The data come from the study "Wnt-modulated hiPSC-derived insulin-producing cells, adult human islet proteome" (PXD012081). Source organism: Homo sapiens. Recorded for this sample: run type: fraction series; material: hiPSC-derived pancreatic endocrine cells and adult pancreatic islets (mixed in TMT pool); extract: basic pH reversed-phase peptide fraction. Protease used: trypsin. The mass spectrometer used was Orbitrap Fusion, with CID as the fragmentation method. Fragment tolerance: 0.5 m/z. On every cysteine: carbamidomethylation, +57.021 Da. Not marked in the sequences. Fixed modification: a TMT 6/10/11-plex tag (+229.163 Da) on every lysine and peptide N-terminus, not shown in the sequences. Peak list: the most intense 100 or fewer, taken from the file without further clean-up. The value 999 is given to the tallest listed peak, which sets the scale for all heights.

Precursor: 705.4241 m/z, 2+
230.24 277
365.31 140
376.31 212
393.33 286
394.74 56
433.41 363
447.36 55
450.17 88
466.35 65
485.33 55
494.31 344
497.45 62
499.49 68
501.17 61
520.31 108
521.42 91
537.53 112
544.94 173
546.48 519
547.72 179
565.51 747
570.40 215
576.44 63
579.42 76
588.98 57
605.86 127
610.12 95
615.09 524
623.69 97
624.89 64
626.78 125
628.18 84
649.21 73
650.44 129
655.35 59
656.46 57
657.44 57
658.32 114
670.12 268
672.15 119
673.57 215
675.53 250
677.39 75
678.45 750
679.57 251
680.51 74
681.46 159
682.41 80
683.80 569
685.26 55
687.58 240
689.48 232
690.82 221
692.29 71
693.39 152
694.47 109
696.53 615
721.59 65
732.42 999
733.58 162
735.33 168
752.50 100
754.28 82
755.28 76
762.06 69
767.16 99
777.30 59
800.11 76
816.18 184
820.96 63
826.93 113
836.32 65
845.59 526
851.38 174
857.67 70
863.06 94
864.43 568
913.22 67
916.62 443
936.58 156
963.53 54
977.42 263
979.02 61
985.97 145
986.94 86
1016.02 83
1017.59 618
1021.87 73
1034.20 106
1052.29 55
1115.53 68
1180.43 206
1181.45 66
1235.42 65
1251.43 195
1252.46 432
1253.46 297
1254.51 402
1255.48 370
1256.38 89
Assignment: YTAIGELGK
Est. probability: 99%
Modified residues: only the fixed ones; Error: +0.3 ppm; Explained intensity: 45%; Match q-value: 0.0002; From protein: Pseudouridylate synthase TRUB1 (TRUB1, Q8WWH5); Protein positions: 149-157
Peaks accounted for: a1 365.31, y1 376.31, b1 393.33, y2 433.41, a2 466.35, b2 494.31, a3 537.53, y3 546.48, b3 565.51, y4 675.53, b4 678.45, b4 13C 679.57, p-H2O^2+ 696.53, y5 732.42, y5 13C 733.58, b5 735.33, y6 845.59, b6 864.43, y7 916.62, b7 977.42, y8 1017.59